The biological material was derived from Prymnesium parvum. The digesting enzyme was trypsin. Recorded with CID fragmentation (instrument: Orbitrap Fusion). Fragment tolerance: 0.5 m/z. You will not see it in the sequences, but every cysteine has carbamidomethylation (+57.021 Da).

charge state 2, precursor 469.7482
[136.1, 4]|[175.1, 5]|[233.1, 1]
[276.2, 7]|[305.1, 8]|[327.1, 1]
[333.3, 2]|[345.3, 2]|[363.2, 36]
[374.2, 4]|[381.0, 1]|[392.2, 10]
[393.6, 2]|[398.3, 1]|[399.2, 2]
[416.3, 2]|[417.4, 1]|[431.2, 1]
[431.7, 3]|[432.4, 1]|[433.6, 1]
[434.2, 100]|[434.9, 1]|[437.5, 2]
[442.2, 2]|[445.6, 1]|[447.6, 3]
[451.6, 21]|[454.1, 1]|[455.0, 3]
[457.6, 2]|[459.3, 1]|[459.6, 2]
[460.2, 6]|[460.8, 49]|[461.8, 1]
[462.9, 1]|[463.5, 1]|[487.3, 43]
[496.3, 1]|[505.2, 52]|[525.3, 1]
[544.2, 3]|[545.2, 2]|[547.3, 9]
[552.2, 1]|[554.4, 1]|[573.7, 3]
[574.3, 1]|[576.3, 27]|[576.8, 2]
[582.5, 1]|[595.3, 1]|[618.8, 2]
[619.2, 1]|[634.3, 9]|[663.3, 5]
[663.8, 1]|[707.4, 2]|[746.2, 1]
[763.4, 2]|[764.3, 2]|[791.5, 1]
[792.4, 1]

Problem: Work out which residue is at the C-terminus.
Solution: Arginine (R)

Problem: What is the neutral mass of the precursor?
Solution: (m/z − 1.00728) × 2 = 937.482 Da.

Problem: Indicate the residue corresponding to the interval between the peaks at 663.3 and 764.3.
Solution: The difference is 101.0, which corresponds to threonine (T), residue mass 101.0.

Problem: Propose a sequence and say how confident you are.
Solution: [Formyl]-LYSIASTR 90%

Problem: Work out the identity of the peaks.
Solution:
mz,ion
175.1,y1 +R
276.2,y2 +T
363.2,y3 +S
434.2,y4 +A
547.3,y5 +I
634.3,y6 +S
305.1,b2 +[Formyl]-LY
392.2,b3 +S
505.2,b4 +I
576.3,b5 +A
663.3,b6 +S
764.3,b7 +T
374.2,b3-H2O
487.3,b4-H2O
460.8,precursor-H2O 2+
136.1,Y immonium